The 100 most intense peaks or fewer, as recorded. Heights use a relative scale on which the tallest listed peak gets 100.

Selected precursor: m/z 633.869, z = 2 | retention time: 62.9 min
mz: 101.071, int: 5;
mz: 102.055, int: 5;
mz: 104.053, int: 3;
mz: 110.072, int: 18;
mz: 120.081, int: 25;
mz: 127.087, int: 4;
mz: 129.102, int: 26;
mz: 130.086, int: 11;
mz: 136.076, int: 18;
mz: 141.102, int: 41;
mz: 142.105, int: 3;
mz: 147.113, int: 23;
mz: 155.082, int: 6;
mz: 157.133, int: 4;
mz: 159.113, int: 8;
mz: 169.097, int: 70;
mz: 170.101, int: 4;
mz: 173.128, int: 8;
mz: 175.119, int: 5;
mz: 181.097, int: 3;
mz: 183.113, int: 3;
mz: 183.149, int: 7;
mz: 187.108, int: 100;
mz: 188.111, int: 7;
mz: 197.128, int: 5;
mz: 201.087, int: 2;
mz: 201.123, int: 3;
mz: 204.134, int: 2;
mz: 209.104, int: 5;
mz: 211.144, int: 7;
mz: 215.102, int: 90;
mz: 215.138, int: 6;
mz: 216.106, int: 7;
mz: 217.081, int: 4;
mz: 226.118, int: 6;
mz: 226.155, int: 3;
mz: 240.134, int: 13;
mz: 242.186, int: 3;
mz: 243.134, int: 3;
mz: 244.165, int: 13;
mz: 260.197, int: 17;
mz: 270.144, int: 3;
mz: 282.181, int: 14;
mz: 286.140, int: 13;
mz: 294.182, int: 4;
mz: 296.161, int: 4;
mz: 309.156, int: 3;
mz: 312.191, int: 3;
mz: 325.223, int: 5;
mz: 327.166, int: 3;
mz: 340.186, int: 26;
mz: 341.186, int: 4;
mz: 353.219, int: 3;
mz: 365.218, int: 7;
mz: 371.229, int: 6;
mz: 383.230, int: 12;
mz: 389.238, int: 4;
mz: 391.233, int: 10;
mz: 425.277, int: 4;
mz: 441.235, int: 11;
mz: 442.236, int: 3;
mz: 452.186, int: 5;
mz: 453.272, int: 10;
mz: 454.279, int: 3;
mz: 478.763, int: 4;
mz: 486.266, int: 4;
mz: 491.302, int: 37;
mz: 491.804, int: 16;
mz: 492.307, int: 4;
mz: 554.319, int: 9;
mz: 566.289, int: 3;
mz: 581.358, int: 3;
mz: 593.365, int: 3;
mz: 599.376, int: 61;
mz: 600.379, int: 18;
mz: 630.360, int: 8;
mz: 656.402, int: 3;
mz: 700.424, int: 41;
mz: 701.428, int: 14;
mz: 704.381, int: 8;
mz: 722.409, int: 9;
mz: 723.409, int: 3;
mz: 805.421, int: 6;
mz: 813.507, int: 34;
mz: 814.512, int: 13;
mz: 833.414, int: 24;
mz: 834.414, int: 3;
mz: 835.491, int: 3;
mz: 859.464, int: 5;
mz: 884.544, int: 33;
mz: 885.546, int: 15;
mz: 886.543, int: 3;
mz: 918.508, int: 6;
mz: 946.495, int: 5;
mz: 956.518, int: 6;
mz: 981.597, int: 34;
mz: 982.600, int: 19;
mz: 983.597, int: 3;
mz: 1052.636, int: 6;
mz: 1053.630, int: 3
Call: DVAPAITPLEIK 0.99
Modifications: none | Monoisotopic mass: 1265.7231 Da | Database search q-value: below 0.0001 | Order taken from the database: D1-V2, P8-L9
Peak annotations: {"147.113": "y1", "260.197": "y2", "389.238": "y3", "599.376": "y5", "700.424": "y6", "813.507": "y7", "884.544": "y8", "981.597": "y9", "491.302": "y9++", "1052.636": "y10", "215.102": "b2", "286.140": "b3", "129.102": "y1-H2O", "130.086": "y1-NH3", "242.186": "y2-H2O", "371.229": "y3-H2O", "187.108": "a2", "141.102": "internal AP-CO", "169.097": "internal AP", "183.149": "internal PL-CO", "197.128": "internal IT-H2O", "211.144": "internal PL", "215.138": "internal IT", "240.134": "internal APA", "243.134": "internal LE", "282.181": "internal PAI", "294.182": "internal ITP-H2O", "312.191": "internal ITP", "340.186": "internal PLE", "353.219": "internal APAI", "383.230": "internal PAIT", "425.277": "internal ITPL", "441.235": "internal TPLE", "453.272": "internal PLEI", "593.365": "internal PAITPL", "102.055": "E immonium", "142.105": "internal AP-CO M+1", "170.101": "internal AP M+1", "188.111": "a2 M+1", "216.106": "b2 M+1", "341.186": "internal PLE M+1", "442.236": "internal TPLE M+1", "454.279": "internal PLEI M+1", "491.804": "y9++ M+1", "492.307": "y9++ M+2", "600.379": "y5 M+1", "701.428": "y6 M+1", "814.512": "y7 M+1", "885.546": "y8 M+1", "886.543": "y8 M+2", "982.600": "y9 M+1", "983.597": "y9 M+2", "1053.630": "y10 M+1"}

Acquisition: Taxonomy: Drosophila melanogaster. Digestion of the proteins employed trypsin. MS/MS on Q Exactive, fragmentation by HCD.